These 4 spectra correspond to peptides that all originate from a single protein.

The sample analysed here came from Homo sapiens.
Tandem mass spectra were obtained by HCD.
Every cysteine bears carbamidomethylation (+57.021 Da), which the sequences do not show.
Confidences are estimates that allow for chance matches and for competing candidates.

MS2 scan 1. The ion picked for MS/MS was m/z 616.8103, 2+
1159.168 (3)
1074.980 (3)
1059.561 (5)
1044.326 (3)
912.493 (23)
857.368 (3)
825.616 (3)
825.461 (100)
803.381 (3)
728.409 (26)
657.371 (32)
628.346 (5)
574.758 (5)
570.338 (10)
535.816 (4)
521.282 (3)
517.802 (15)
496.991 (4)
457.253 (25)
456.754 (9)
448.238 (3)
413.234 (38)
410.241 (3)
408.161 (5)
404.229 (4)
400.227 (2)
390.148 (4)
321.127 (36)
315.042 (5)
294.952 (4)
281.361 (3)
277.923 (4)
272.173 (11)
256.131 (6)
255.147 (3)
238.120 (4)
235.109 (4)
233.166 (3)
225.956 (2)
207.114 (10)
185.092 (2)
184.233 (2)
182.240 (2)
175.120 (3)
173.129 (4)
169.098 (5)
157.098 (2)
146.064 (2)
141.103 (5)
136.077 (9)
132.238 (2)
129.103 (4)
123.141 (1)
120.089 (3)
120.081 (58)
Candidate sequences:
* [Acetyl]-MFSPASIGQPR - 99%
Fragment matches: y8 = 825.461, immonium F = 120.081, y8(2+) = 413.234, b2 = 321.127, y6 = 657.371, y7 = 728.409, y4 = 457.253, y9 = 912.493, y2 = 272.173, y5 = 570.338, internal FS-CO = 207.114, y9(2+) = 456.754, internal SPA = 256.131, internal PA = 169.098, y10 = 1059.561, internal PA-CO = 141.103, b3 = 408.161, internal FS = 235.109, b3-H2O = 390.148, y8-H2O(2+) = 404.229, internal SPA-H2O = 238.120, y10-H2O(2+) = 521.282, y1 = 175.120, y9-NH3(2+) = 448.238, y2-NH3 = 255.147, y3 = 400.227, a1 = 146.064, internal SP-CO = 157.098, internal SP = 185.092

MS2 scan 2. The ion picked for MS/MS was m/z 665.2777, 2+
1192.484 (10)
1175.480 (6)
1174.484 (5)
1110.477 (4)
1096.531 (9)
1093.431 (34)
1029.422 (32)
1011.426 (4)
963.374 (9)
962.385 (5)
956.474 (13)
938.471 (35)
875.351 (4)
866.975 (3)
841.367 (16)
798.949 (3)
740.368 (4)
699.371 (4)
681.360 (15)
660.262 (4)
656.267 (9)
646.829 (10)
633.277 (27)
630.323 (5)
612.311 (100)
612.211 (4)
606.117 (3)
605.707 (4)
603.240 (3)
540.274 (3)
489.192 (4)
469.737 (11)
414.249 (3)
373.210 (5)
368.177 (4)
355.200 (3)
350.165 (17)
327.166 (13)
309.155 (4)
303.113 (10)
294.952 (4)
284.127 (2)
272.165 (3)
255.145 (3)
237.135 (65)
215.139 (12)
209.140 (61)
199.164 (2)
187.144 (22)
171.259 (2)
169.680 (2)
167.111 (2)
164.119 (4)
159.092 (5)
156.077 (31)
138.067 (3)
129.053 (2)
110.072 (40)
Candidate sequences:
* HVMSNTGNWM[Oxidation]H - 99%
Fragment matches: b2 = 237.135, a2 = 209.140, immonium H = 110.072, y9 = 1093.431, y9-CH4SO = 1029.422, y1 = 156.077, p-CH4SO(2+) = 633.277, b3-H2O = 350.165, b8 = 841.367, y2 = 303.113, y10 = 1192.484, p-H2O(2+) = 656.267, y10-NH3 = 1175.480, b10 = 1174.484, y8 = 962.385, immonium W = 159.092, y5 = 660.262, b3 = 368.177, y7 = 875.351, y3 = 489.192, y4 = 603.240, y1-H2O = 138.067

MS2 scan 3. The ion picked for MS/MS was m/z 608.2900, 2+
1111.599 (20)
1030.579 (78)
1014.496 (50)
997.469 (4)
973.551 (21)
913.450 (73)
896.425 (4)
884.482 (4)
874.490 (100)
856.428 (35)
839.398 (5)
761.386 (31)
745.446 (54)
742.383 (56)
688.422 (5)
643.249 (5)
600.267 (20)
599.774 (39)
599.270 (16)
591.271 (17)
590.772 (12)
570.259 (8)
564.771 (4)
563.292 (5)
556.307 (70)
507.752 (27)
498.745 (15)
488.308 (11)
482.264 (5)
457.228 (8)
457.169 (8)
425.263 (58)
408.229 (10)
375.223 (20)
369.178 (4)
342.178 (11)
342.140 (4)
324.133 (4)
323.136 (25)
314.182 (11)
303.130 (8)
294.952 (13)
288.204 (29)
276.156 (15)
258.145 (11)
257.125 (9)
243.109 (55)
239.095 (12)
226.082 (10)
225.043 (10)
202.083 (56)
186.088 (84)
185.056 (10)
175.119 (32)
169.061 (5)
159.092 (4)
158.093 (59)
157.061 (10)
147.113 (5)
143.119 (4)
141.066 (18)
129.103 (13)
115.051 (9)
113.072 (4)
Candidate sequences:
* SNTGNWMHIR - 99%
Fragment matches: y7 = 913.450, y4 = 556.307, y1-NH3 = 158.093, y3 = 425.263, b2 = 202.083, y5 = 742.383, y8 = 1014.496, p-NH3(2+) = 599.774, y6 = 856.428, y1 = 175.119, y2 = 288.204, y8(2+) = 507.752, y8-H2O(2+) = 498.745, b2-NH3 = 185.056, b3 = 303.130, b5-NH3 = 457.169, y7(2+) = 457.228, b6-NH3 = 643.249, y6-NH3 = 839.398, y9(2+) = 564.771, immonium W = 159.092, b4-H2O = 342.140, y8-NH3 = 997.469, y7-NH3 = 896.425

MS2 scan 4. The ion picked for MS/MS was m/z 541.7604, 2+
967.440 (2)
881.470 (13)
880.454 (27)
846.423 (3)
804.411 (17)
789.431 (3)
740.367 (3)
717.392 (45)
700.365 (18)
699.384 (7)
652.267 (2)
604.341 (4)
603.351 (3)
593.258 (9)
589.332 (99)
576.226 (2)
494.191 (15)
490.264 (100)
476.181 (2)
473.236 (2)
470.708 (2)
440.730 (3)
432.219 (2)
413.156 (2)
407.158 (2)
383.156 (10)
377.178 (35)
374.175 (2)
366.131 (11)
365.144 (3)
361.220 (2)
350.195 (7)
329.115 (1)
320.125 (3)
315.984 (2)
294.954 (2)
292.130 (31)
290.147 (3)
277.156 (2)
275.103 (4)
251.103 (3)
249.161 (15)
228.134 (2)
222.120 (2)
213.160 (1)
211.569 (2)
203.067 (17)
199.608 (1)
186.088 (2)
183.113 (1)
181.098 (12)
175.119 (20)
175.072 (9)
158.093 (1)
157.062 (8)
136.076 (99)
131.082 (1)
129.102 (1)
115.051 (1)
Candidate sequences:
* SDYQVISDR - 99%
Fragment matches: y4 = 490.264, y5 = 589.332, immonium Y = 136.076, y6 = 717.392, y3 = 377.178, internal YQ = 292.130, y7 = 880.454, y1 = 175.119, y6-NH3 = 700.365, b2 = 203.067, b4 = 494.191, b3 = 366.131, a2 = 175.072, b5 = 593.258, y6-H2O(2+) = 350.195, y6-H2O = 699.384, y2 = 290.147, y7(2+) = 440.730, internal DYQ = 407.158, b4-H2O = 476.181, y7-NH3(2+) = 432.219, b5-NH3 = 576.226, y4-NH3 = 473.236, internal QV = 228.134, y1-NH3 = 158.093, internal VI = 213.160

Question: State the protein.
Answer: Nucleoporin NUP35 (NUP35, Q8NFH5).

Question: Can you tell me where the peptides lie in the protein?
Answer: MFSPASIGQPR (136-146), HVMSNTGNWMH (202-212), SNTGNWMHIR (205-214), SDYQVISDR (298-306).

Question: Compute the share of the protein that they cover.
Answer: The coverage comes to 33 of 326 residues, or 10%.